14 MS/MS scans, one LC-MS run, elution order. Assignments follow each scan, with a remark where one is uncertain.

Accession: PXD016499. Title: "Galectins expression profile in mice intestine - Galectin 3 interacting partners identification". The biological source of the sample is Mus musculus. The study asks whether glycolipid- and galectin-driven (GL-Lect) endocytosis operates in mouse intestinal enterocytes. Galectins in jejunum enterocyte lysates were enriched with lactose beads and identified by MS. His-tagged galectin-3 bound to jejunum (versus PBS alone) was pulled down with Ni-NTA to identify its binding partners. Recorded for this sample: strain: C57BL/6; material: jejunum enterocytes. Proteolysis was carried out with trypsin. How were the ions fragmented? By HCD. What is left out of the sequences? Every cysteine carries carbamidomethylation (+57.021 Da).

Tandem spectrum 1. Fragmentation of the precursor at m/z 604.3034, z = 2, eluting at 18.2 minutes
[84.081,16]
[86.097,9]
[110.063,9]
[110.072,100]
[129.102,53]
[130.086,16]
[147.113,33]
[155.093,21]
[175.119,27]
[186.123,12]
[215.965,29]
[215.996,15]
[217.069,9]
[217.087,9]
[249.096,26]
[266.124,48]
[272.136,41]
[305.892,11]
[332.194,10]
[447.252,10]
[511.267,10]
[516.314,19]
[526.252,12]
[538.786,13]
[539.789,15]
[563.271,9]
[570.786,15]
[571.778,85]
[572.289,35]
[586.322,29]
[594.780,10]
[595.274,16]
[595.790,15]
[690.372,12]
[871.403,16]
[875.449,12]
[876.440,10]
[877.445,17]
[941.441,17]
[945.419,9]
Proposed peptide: GEM(ox)AIKDAQTK
Conf.: fairly high
Next best: -
Peak assignments:
[84.081,16] <imm(K-NH3)>
[86.097,9] <imm(L/I)>
[110.063,9] <?>
[110.072,100] <?>
[129.102,53] <y_1-H2O>
[130.086,16] <y_1-NH3>
[147.113,33] <y_1>
[155.093,21] <?>
[175.119,27] <?>
[186.123,12] <?>
[215.965,29] <?>
[215.996,15] <?>
[217.069,9] <?>
[217.087,9] <?>
[249.096,26] <?>
[266.124,48] <?>
[272.136,41] <?>
[305.892,11] <?>
[332.194,10] <?>
[447.252,10] <y_4>
[511.267,10] <y_9 2+>
[516.314,19] <?>
[526.252,12] <?>
[538.786,13] <?>
[539.789,15] <?>
[563.271,9] <?>
[570.786,15] <?>
[571.778,85] <?>
[572.289,35] <?>
[586.322,29] <?>
[594.780,10] <?>
[595.274,16] <?>
[595.790,15] <parent-NH3 2+>
[690.372,12] <y_6>
[871.403,16] <?>
[875.449,12] <?>
[876.440,10] <?>
[877.445,17] <?>
[941.441,17] <?>
[945.419,9] <?>

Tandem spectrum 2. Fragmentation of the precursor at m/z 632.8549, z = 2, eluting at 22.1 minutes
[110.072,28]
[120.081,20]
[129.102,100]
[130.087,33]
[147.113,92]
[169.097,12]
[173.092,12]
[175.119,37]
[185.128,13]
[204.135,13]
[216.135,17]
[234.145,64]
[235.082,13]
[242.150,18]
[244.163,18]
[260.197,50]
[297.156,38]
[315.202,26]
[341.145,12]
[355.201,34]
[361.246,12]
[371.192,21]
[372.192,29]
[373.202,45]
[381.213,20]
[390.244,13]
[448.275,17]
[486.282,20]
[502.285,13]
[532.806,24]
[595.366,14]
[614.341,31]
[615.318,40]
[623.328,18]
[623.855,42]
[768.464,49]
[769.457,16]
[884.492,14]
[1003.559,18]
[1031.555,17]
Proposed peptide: RKNPVTSTFSK
Conf.: fairly high
Next best: -
Peak assignments:
[110.072,28] <?>
[120.081,20] <imm(F)>
[129.102,100] <y_1-H2O>
[130.087,33] <y_1-NH3>
[147.113,92] <y_1>
[169.097,12] <?>
[173.092,12] <?>
[175.119,37] <?>
[185.128,13] <?>
[204.135,13] <?>
[216.135,17] <y_2-H2O>
[234.145,64] <y_2>
[235.082,13] <?>
[242.150,18] <?>
[244.163,18] <?>
[260.197,50] <?>
[297.156,38] <?>
[315.202,26] <?>
[341.145,12] <?>
[355.201,34] <?>
[361.246,12] <?>
[371.192,21] <?>
[372.192,29] <?>
[373.202,45] <?>
[381.213,20] <y_3>
[390.244,13] <?>
[448.275,17] <?>
[486.282,20] <?>
[502.285,13] <?>
[532.806,24] <?>
[595.366,14] <b_5>
[614.341,31] <?>
[615.318,40] <?>
[623.328,18] <?>
[623.855,42] <?>
[768.464,49] <?>
[769.457,16] <?>
[884.492,14] <b_8>
[1003.559,18] <?>
[1031.555,17] <b_9>

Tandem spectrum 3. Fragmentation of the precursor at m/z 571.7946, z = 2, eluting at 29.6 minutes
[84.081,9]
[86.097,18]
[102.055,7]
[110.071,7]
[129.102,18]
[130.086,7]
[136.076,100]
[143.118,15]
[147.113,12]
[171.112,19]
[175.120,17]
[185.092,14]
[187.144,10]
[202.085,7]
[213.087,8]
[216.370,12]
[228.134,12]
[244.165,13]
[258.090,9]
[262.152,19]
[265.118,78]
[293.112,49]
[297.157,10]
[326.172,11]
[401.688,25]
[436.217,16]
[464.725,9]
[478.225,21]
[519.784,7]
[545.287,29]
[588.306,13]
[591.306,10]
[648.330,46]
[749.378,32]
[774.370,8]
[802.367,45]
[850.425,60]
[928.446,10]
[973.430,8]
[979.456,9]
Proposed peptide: LTGPGEEAAAAR
Conf.: fairly high
Next best: -
Peak assignments:
[84.081,9] <?>
[86.097,18] <imm(L/I)>
[102.055,7] <imm(E)>
[110.071,7] <?>
[129.102,18] <?>
[130.086,7] <?>
[136.076,100] <?>
[143.118,15] <?>
[147.113,12] <?>
[171.112,19] <?>
[175.120,17] <y_1>
[185.092,14] <?>
[187.144,10] <a_2>
[202.085,7] <?>
[213.087,8] <?>
[216.370,12] <?>
[228.134,12] <?>
[244.165,13] <a_3>
[258.090,9] <?>
[262.152,19] <?>
[265.118,78] <?>
[293.112,49] <?>
[297.157,10] <?>
[326.172,11] <?>
[401.688,25] <?>
[436.217,16] <y_9 2+>
[464.725,9] <y_10 2+>
[478.225,21] <?>
[519.784,7] <?>
[545.287,29] <?>
[588.306,13] <y_6>
[591.306,10] <?>
[648.330,46] <?>
[749.378,32] <?>
[774.370,8] <y_8>
[802.367,45] <?>
[850.425,60] <?>
[928.446,10] <y_10>
[973.430,8] <?>
[979.456,9] <?>
Looks chimeric with: YETTGLSESR [z=2] - 262.15 is y_2, 293.11 is b_2, 478.23 is y_4, 591.31 is y_5, 648.33 is y_6, 749.38 is y_7, 850.43 is y_8

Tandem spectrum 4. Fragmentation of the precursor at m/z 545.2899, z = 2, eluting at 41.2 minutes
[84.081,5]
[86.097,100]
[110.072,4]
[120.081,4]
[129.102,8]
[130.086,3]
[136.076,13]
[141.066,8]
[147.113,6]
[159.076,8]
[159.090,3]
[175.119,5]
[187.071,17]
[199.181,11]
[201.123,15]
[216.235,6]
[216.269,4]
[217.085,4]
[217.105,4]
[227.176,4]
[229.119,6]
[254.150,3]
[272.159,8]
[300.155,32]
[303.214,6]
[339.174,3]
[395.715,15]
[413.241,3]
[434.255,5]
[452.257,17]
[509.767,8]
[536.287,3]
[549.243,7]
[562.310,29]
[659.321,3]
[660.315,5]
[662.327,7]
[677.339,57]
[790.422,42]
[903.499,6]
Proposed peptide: ADILDQMRK
Conf.: high
Next best: -
Peak assignments:
[84.081,5] <imm(K-NH3)>
[86.097,100] <imm(L/I)>
[110.072,4] <?>
[120.081,4] <?>
[129.102,8] <y_1-H2O>
[130.086,3] <y_1-NH3>
[136.076,13] <?>
[141.066,8] <?>
[147.113,6] <y_1>
[159.076,8] <a_2>
[159.090,3] <?>
[175.119,5] <?>
[187.071,17] <b_2>
[199.181,11] <int IL-CO>
[201.123,15] <int DI-CO>
[216.235,6] <?>
[216.269,4] <?>
[217.085,4] <?>
[217.105,4] <?>
[227.176,4] <int IL>
[229.119,6] <int DI>
[254.150,3] <?>
[272.159,8] <a_3>
[300.155,32] <b_3>
[303.214,6] <y_2>
[339.174,3] <y_5 2+>
[395.715,15] <y_6 2+>
[413.241,3] <b_4>
[434.255,5] <y_3>
[452.257,17] <y_7 2+>
[509.767,8] <y_8 2+>
[536.287,3] <parent-H2O 2+>
[549.243,7] <?>
[562.310,29] <y_4>
[659.321,3] <?>
[660.315,5] <y_5-NH3>
[662.327,7] <?>
[677.339,57] <y_5>
[790.422,42] <y_6>
[903.499,6] <y_7>

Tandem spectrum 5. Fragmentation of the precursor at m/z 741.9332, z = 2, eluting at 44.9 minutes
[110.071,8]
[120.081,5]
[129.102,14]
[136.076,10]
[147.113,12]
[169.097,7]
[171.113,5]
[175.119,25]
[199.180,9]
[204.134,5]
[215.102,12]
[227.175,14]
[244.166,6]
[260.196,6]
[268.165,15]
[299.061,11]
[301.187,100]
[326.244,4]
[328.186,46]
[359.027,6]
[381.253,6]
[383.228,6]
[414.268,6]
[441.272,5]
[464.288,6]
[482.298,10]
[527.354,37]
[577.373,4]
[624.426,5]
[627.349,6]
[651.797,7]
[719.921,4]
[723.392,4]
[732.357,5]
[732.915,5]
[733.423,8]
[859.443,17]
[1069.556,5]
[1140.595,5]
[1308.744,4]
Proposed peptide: LLVAARPTAVNMAR
Conf.: fairly high
Next best: -
Peak assignments:
[110.071,8] <?>
[120.081,5] <?>
[129.102,14] <?>
[136.076,10] <?>
[147.113,12] <?>
[169.097,7] <?>
[171.113,5] <?>
[175.119,25] <y_1>
[199.180,9] <a_2>
[204.134,5] <?>
[215.102,12] <?>
[227.175,14] <b_2>
[244.166,6] <?>
[260.196,6] <?>
[268.165,15] <?>
[299.061,11] <?>
[301.187,100] <?>
[326.244,4] <b_3>
[328.186,46] <?>
[359.027,6] <?>
[381.253,6] <?>
[383.228,6] <?>
[414.268,6] <?>
[441.272,5] <?>
[464.288,6] <?>
[482.298,10] <?>
[527.354,37] <?>
[577.373,4] <?>
[624.426,5] <?>
[627.349,6] <?>
[651.797,7] <?>
[719.921,4] <?>
[723.392,4] <?>
[732.357,5] <?>
[732.915,5] <?>
[733.423,8] <parent-NH3 2+>
[859.443,17] <y_8>
[1069.556,5] <y_10-NH3>
[1140.595,5] <y_11-NH3>
[1308.744,4] <b_13>

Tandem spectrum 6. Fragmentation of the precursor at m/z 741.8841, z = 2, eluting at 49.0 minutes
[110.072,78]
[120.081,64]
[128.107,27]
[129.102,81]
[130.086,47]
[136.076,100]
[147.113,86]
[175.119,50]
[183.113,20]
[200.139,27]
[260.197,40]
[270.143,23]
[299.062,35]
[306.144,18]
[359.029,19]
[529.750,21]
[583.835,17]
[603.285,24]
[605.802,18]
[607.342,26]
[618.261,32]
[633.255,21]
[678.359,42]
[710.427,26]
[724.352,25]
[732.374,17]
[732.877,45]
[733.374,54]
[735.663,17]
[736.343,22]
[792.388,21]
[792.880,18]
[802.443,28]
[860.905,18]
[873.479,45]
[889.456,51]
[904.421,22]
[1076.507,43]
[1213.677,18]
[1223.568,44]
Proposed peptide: QVTGRFEEEFIK
Conf.: fairly high
Next best: -
Peak assignments:
[110.072,78] <?>
[120.081,64] <imm(F)>
[128.107,27] <?>
[129.102,81] <y_1-H2O>
[130.086,47] <y_1-NH3>
[136.076,100] <?>
[147.113,86] <y_1>
[175.119,50] <?>
[183.113,20] <?>
[200.139,27] <a_2>
[260.197,40] <y_2>
[270.143,23] <?>
[299.062,35] <?>
[306.144,18] <?>
[359.029,19] <?>
[529.750,21] <b_9-H2O 2+>
[583.835,17] <?>
[603.285,24] <b_10-H2O 2+>
[605.802,18] <?>
[607.342,26] <?>
[618.261,32] <?>
[633.255,21] <?>
[678.359,42] <?>
[710.427,26] <?>
[724.352,25] <?>
[732.374,17] <?>
[732.877,45] <parent-H2O 2+>
[733.374,54] <parent-NH3 2+>
[735.663,17] <?>
[736.343,22] <?>
[792.388,21] <?>
[792.880,18] <?>
[802.443,28] <?>
[860.905,18] <?>
[873.479,45] <?>
[889.456,51] <?>
[904.421,22] <?>
[1076.507,43] <b_9>
[1213.677,18] <?>
[1223.568,44] <b_10>

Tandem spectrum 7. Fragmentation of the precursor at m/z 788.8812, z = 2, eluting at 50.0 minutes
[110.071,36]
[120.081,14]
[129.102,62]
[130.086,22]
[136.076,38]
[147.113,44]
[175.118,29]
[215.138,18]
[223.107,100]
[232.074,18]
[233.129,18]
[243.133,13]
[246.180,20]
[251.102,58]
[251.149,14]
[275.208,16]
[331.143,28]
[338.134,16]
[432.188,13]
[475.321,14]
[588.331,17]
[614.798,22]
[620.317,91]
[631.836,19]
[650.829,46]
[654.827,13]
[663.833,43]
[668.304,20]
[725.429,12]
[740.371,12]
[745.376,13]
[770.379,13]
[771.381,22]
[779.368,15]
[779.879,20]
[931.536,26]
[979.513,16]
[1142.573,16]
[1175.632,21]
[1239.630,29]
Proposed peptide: SYSPYDM(ox)LESIKK
Conf.: high
Next best: -
Peak assignments:
[110.071,36] <?>
[120.081,14] <?>
[129.102,62] <y_1-H2O>
[130.086,22] <y_1-NH3>
[136.076,38] <imm(Y)>
[147.113,44] <y_1>
[175.118,29] <?>
[215.138,18] <int LE-CO>
[223.107,100] <a_2>
[232.074,18] <?>
[233.129,18] <?>
[243.133,13] <int LE>
[246.180,20] <?>
[251.102,58] <b_2>
[251.149,14] <?>
[275.208,16] <y_2>
[331.143,28] <?>
[338.134,16] <b_3>
[432.188,13] <?>
[475.321,14] <y_4>
[588.331,17] <?>
[614.798,22] <?>
[620.317,91] <y_10 2+>
[631.836,19] <y_11-CH4SO 2+>
[650.829,46] <?>
[654.827,13] <y_11-H2O 2+>
[663.833,43] <y_11 2+>
[668.304,20] <?>
[725.429,12] <?>
[740.371,12] <?>
[745.376,13] <?>
[770.379,13] <?>
[771.381,22] <?>
[779.368,15] <?>
[779.879,20] <parent-H2O 2+>
[931.536,26] <?>
[979.513,16] <y_8>
[1142.573,16] <y_9>
[1175.632,21] <y_10-CH4SO>
[1239.630,29] <y_10>

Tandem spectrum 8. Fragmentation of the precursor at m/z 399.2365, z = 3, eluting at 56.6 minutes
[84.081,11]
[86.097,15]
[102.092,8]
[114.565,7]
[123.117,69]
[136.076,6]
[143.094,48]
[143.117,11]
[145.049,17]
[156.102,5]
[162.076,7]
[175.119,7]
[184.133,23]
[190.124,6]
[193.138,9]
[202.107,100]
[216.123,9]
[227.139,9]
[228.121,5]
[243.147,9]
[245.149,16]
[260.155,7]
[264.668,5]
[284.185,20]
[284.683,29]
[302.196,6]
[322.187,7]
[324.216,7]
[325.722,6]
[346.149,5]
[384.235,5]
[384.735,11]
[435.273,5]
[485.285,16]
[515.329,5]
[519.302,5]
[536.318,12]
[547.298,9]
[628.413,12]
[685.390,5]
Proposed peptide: IRNYLTIFR
Conf.: fairly high
Next best: -
Peak assignments:
[84.081,11] <?>
[86.097,15] <imm(L/I)>
[102.092,8] <?>
[114.565,7] <?>
[123.117,69] <?>
[136.076,6] <imm(Y)>
[143.094,48] <?>
[143.117,11] <?>
[145.049,17] <?>
[156.102,5] <?>
[162.076,7] <?>
[175.119,7] <y_1>
[184.133,23] <?>
[190.124,6] <?>
[193.138,9] <?>
[202.107,100] <?>
[216.123,9] <?>
[227.139,9] <?>
[228.121,5] <?>
[243.147,9] <?>
[245.149,16] <?>
[260.155,7] <?>
[264.668,5] <?>
[284.185,20] <?>
[284.683,29] <?>
[302.196,6] <?>
[322.187,7] <y_2>
[324.216,7] <?>
[325.722,6] <?>
[346.149,5] <?>
[384.235,5] <b_3>
[384.735,11] <?>
[435.273,5] <y_3>
[485.285,16] <?>
[515.329,5] <?>
[519.302,5] <a_4>
[536.318,12] <y_4>
[547.298,9] <b_4>
[628.413,12] <?>
[685.390,5] <?>

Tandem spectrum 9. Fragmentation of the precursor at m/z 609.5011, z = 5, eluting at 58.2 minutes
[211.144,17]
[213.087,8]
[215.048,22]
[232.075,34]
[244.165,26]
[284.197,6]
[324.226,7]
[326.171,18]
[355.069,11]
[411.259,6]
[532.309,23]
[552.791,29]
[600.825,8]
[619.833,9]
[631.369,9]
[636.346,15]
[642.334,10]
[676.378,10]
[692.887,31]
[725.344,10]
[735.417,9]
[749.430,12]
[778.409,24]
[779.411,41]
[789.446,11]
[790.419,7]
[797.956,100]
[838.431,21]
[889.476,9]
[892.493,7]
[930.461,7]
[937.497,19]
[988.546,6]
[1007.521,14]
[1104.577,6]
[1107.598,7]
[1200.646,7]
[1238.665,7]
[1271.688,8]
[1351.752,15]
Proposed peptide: RLGWETPLHFDHSTYTETHYGQVLR
Conf.: low
Next best: -
Peak assignments:
[211.144,17] <?>
[213.087,8] <?>
[215.048,22] <?>
[232.075,34] <?>
[244.165,26] <?>
[284.197,6] <?>
[324.226,7] <?>
[326.171,18] <?>
[355.069,11] <?>
[411.259,6] <?>
[532.309,23] <?>
[552.791,29] <?>
[600.825,8] <?>
[619.833,9] <?>
[631.369,9] <?>
[636.346,15] <?>
[642.334,10] <b_5>
[676.378,10] <?>
[692.887,31] <?>
[725.344,10] <?>
[735.417,9] <y_6>
[749.430,12] <?>
[778.409,24] <?>
[779.411,41] <?>
[789.446,11] <?>
[790.419,7] <?>
[797.956,100] <?>
[838.431,21] <?>
[889.476,9] <?>
[892.493,7] <?>
[930.461,7] <?>
[937.497,19] <?>
[988.546,6] <?>
[1007.521,14] <?>
[1104.577,6] <?>
[1107.598,7] <?>
[1200.646,7] <?>
[1238.665,7] <?>
[1271.688,8] <?>
[1351.752,15] <?>

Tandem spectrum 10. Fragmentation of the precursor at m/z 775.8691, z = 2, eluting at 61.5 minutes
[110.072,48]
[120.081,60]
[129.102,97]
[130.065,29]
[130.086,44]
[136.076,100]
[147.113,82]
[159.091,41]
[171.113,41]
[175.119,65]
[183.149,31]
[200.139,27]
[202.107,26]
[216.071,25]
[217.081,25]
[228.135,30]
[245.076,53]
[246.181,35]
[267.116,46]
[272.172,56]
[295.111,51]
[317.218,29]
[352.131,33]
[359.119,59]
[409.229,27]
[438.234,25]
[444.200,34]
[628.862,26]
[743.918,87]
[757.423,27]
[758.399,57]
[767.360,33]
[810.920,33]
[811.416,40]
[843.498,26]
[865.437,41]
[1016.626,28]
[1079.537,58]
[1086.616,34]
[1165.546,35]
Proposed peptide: DENIDVAENLYQK
Conf.: high
Next best: -
Peak assignments:
[110.072,48] <?>
[120.081,60] <?>
[129.102,97] <y_1-H2O>
[130.065,29] <?>
[130.086,44] <y_1-NH3>
[136.076,100] <imm(Y)>
[147.113,82] <y_1>
[159.091,41] <?>
[171.113,41] <?>
[175.119,65] <?>
[183.149,31] <?>
[200.139,27] <?>
[202.107,26] <?>
[216.071,25] <?>
[217.081,25] <a_2>
[228.135,30] <?>
[245.076,53] <b_2>
[246.181,35] <?>
[267.116,46] <?>
[272.172,56] <?>
[295.111,51] <?>
[317.218,29] <?>
[352.131,33] <?>
[359.119,59] <b_3>
[409.229,27] <?>
[438.234,25] <y_3>
[444.200,34] <?>
[628.862,26] <?>
[743.918,87] <?>
[757.423,27] <?>
[758.399,57] <?>
[767.360,33] <parent-NH3 2+>
[810.920,33] <?>
[811.416,40] <?>
[843.498,26] <?>
[865.437,41] <y_7>
[1016.626,28] <?>
[1079.537,58] <y_9>
[1086.616,34] <?>
[1165.546,35] <?>

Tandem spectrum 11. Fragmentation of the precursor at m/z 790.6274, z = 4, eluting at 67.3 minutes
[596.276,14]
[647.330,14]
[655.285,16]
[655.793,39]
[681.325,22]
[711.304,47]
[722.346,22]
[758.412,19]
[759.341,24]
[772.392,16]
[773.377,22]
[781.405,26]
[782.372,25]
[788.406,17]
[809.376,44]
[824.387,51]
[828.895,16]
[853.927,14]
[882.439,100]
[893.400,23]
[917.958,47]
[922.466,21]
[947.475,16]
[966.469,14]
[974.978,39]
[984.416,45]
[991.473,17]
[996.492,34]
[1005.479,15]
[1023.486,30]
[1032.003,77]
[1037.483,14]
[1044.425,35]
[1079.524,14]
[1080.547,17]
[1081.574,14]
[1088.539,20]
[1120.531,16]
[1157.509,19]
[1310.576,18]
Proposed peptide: SQHSGVDICINNAGMARPDTLLSGSTSGWK
Conf.: fairly high
Next best: -
Peak assignments:
[596.276,14] <b_6>
[647.330,14] <?>
[655.285,16] <?>
[655.793,39] <?>
[681.325,22] <?>
[711.304,47] <b_7>
[722.346,22] <y_7>
[758.412,19] <?>
[759.341,24] <?>
[772.392,16] <?>
[773.377,22] <?>
[781.405,26] <?>
[782.372,25] <?>
[788.406,17] <y_15 2+>
[809.376,44] <y_8>
[824.387,51] <b_8>
[828.895,16] <?>
[853.927,14] <y_16 2+>
[882.439,100] <y_17 2+>
[893.400,23] <?>
[917.958,47] <y_18 2+>
[922.466,21] <y_9>
[947.475,16] <?>
[966.469,14] <y_19-NH3 2+>
[974.978,39] <y_19 2+>
[984.416,45] <b_9>
[991.473,17] <?>
[996.492,34] <?>
[1005.479,15] <?>
[1023.486,30] <y_20-NH3 2+>
[1032.003,77] <y_20 2+>
[1037.483,14] <?>
[1044.425,35] <?>
[1079.524,14] <?>
[1080.547,17] <?>
[1081.574,14] <?>
[1088.539,20] <y_21 2+>
[1120.531,16] <?>
[1157.509,19] <?>
[1310.576,18] <?>

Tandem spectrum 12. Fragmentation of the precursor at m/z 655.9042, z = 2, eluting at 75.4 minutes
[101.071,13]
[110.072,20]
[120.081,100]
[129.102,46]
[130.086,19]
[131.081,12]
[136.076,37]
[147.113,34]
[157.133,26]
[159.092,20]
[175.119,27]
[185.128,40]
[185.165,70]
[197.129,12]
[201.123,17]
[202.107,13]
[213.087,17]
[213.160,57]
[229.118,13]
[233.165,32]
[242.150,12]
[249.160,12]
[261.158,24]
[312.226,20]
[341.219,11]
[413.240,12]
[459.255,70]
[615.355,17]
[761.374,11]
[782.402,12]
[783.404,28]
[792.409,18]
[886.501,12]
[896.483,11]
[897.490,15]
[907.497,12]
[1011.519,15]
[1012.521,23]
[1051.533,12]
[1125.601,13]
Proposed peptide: LVVLSALGVPGTGK
Conf.: fairly high
Next best: -
Peak assignments:
[101.071,13] <?>
[110.072,20] <?>
[120.081,100] <?>
[129.102,46] <y_1-H2O>
[130.086,19] <y_1-NH3>
[131.081,12] <?>
[136.076,37] <?>
[147.113,34] <y_1>
[157.133,26] <?>
[159.092,20] <?>
[175.119,27] <?>
[185.128,40] <?>
[185.165,70] <a_2>
[197.129,12] <?>
[201.123,17] <?>
[202.107,13] <?>
[213.087,17] <?>
[213.160,57] <b_2>
[229.118,13] <?>
[233.165,32] <?>
[242.150,12] <int ALG>
[249.160,12] <?>
[261.158,24] <?>
[312.226,20] <b_3>
[341.219,11] <int ALGV>
[413.240,12] <?>
[459.255,70] <y_5>
[615.355,17] <y_7>
[761.374,11] <?>
[782.402,12] <?>
[783.404,28] <?>
[792.409,18] <?>
[886.501,12] <y_10>
[896.483,11] <?>
[897.490,15] <?>
[907.497,12] <?>
[1011.519,15] <?>
[1012.521,23] <?>
[1051.533,12] <?>
[1125.601,13] <?>

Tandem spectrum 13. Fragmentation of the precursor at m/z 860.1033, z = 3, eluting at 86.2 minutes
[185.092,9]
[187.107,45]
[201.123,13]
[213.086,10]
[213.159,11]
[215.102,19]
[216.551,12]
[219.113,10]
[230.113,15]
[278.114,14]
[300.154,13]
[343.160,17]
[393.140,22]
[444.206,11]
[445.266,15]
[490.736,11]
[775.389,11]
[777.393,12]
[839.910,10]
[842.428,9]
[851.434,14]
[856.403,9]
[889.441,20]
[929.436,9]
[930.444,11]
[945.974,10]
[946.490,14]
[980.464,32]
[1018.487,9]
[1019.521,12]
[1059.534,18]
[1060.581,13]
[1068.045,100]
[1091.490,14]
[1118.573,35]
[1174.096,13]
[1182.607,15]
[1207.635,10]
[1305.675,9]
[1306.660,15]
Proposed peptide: DVQTPFLVELEVLDGHEPDGGRR
Conf.: fairly high
Next best: -
Peak assignments:
[185.092,9] <int PD-CO>
[187.107,45] <a_2>
[201.123,13] <?>
[213.086,10] <int PD>
[213.159,11] <int LV>
[215.102,19] <b_2>
[216.551,12] <?>
[219.113,10] <?>
[230.113,15] <int QT>
[278.114,14] <?>
[300.154,13] <?>
[343.160,17] <b_3>
[393.140,22] <?>
[444.206,11] <b_4>
[445.266,15] <y_4>
[490.736,11] <y_9 2+>
[775.389,11] <y_14 2+>
[777.393,12] <?>
[839.910,10] <y_15 2+>
[842.428,9] <?>
[851.434,14] <?>
[856.403,9] <?>
[889.441,20] <y_16 2+>
[929.436,9] <?>
[930.444,11] <?>
[945.974,10] <?>
[946.490,14] <?>
[980.464,32] <y_9>
[1018.487,9] <?>
[1019.521,12] <y_18 2+>
[1059.534,18] <y_19-NH3 2+>
[1060.581,13] <?>
[1068.045,100] <y_19 2+>
[1091.490,14] <?>
[1118.573,35] <y_20 2+>
[1174.096,13] <y_21-NH3 2+>
[1182.607,15] <y_21 2+>
[1207.635,10] <?>
[1305.675,9] <?>
[1306.660,15] <?>

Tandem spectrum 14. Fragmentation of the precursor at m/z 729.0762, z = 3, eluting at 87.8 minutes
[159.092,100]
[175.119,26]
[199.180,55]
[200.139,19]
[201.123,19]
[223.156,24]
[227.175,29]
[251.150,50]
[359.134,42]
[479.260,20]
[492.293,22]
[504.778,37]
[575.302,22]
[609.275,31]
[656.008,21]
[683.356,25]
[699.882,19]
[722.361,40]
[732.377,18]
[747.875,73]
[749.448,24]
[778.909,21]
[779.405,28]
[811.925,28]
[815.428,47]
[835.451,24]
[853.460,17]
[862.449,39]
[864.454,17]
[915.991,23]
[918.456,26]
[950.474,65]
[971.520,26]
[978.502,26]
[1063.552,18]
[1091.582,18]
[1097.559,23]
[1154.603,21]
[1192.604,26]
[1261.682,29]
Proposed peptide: LLQTIAFHGLLNDGTVGIFR
Conf.: fairly high
Next best: -
Peak assignments:
[159.092,100] <?>
[175.119,26] <y_1>
[199.180,55] <a_2>
[200.139,19] <?>
[201.123,19] <?>
[223.156,24] <?>
[227.175,29] <b_2>
[251.150,50] <?>
[359.134,42] <?>
[479.260,20] <?>
[492.293,22] <y_4>
[504.778,37] <?>
[575.302,22] <?>
[609.275,31] <?>
[656.008,21] <?>
[683.356,25] <?>
[699.882,19] <y_13 2+>
[722.361,40] <?>
[732.377,18] <?>
[747.875,73] <?>
[749.448,24] <?>
[778.909,21] <?>
[779.405,28] <?>
[811.925,28] <?>
[815.428,47] <?>
[835.451,24] <?>
[853.460,17] <?>
[862.449,39] <?>
[864.454,17] <y_8>
[915.991,23] <y_17 2+>
[918.456,26] <?>
[950.474,65] <?>
[971.520,26] <y_18-NH3 2+>
[978.502,26] <y_9>
[1063.552,18] <?>
[1091.582,18] <y_10>
[1097.559,23] <?>
[1154.603,21] <?>
[1192.604,26] <?>
[1261.682,29] <y_12>
Looks chimeric with: DGWLHLLDIETKEELDSYRLDNIK [z=4] - 359.13 is b_3, 609.28 is b_5, 722.36 is b_6, 835.45 is b_7, 950.47 is b_8, 1063.55 is b_9, 1192.60 is b_10